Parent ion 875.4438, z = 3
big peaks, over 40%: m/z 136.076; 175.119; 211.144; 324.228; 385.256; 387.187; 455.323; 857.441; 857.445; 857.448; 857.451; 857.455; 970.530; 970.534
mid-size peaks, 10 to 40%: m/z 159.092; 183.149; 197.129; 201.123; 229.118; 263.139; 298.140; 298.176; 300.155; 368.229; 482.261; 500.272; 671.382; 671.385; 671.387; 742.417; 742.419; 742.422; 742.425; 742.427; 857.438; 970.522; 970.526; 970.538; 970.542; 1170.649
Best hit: AGTWYSLAM[Oxidation]AASDISLLDAQSAPLR
Est. probability: 90%
Modified residues: oxidation on M9
Formula: C115H182N30O38S
Monoisotopic mass: 2623.2952 Da
Precursor error: +5.5 ppm
Bonds covered: 7 of 24
Organism: Bos taurus
Observed mass: 2623.310 Da
Fragment matches: 136.076 [imm(Y)], 159.092 [imm(W)], 175.119 [y1], 300.155 [LDA internal], 368.229 [y3-NH3], 385.256 [y3], 387.187 [ASDI internal], 671.385 [y6], 742.419 [y7], 857.448 [y8], 970.530 [y9], 1170.649 [y11]

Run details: Organism: Homo sapiens. The sample: material: dental calculus (ancient). Protease for the digest: trypsin. The instrument used was Q Exactive HF.